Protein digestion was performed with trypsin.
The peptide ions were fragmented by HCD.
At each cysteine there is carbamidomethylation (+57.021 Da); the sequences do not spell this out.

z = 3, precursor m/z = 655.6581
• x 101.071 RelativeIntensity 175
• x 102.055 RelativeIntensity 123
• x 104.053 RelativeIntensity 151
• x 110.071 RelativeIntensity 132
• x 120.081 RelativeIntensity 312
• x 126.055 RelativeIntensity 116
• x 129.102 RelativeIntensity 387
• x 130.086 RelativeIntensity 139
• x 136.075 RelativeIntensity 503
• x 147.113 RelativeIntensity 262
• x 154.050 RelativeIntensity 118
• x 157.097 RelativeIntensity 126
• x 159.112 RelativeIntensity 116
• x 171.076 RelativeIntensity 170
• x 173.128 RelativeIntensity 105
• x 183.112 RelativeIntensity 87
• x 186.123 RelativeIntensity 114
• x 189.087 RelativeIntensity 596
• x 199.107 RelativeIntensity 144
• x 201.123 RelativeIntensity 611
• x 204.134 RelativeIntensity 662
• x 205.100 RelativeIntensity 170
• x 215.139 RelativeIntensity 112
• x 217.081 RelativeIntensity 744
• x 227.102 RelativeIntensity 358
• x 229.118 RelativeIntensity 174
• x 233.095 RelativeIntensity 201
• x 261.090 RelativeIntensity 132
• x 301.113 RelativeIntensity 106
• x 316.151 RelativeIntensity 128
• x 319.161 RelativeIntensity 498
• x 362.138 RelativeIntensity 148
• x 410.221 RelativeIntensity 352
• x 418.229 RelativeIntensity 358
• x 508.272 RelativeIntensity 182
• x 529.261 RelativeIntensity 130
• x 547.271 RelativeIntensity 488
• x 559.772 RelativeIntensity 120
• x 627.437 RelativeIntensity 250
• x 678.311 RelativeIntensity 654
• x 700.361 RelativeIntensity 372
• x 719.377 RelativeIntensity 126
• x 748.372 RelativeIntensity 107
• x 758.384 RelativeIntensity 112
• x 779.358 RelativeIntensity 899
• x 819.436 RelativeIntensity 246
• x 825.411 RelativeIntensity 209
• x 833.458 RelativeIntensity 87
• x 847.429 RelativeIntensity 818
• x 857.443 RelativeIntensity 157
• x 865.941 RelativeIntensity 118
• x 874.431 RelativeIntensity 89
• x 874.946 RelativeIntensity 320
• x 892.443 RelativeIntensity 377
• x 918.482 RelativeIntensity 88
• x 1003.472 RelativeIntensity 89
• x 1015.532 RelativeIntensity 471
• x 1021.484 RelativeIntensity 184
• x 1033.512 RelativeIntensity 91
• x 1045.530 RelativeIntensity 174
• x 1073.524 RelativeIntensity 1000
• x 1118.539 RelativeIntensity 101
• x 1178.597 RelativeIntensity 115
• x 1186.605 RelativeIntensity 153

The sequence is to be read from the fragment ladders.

The precursor sits at m/z 655.6581 with charge 3+, so the neutral mass is 1963.952 Da.

y series (read from the C-terminus; start 19.018, water plus a proton):
y1 147.113: +128.095 = K
y2 204.134: +57.021 = G
y3 319.161: +115.027 = D
y4 418.229: +99.068 = V
y5 547.271: +129.042 = E
y6 678.311: +131.040 = M
y7 779.358: +101.047 = T
y8 892.443: +113.085 = L/I
y9 1021.484: +129.041 = E
y10 1118.539: +97.055 = P
MH+ minus the last y ion: 846.42 = residues left unassigned

Series: b; read from: N-terminus; start: a proton (1.007):
b2 217.081: +216.074 = a gap (could be D + T, or E + S, in either order)
b3 316.151: +99.070 = V
b(n) 700.361: +384.210 = residues left unassigned
b(n) 847.429: +147.068 = F
b(n) 1073.524: +226.095 = a gap (could be E + P, in either order)
b(n) 1186.605: +113.081 = L/I

Reading, N- to C-terminus: <gap 216.074>V<gap 384.210>FPELTMEVDGK (unresolved stretches are given as masses). Any L could be I.

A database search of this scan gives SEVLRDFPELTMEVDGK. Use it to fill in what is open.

216.074 = SE (calculated 216.075)
384.210 = LRD (calculated 384.212)
The peptide's calculated mass is 1963.956 Da.

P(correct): 99%
Annotated peaks: 102.055 immonium E; 104.053 immonium M; 120.081 immonium F; 129.102 y1-H2O; 130.086 y1-NH3; 147.113 y1; 186.123 y2-H2O; 189.087 a2; 199.107 int(PE-CO); 201.123 int(EV-CO); 204.134 y2; 205.100 int(TM-CO); 215.139 int(LT); 217.081 b2; 227.102 int(PE); 229.118 int(EV); 233.095 int(TM); 261.090 int(ME); 316.151 b3; 319.161 y3; 362.138 int(TME); 418.229 y4; 529.261 y5-H2O; 547.271 y5; 559.772 y10^2; 678.311 y6; 700.361 b6; 779.358 y7; 819.436 a7; 825.411 y14^2; 847.429 b7; 865.941 y15-H2O^2; 874.431 y8-H2O; 874.946 y15^2; 892.443 y8; 1003.472 y9-H2O; 1021.484 y9; 1045.530 a9; 1073.524 b9; 1118.539 y10; 1186.605 b10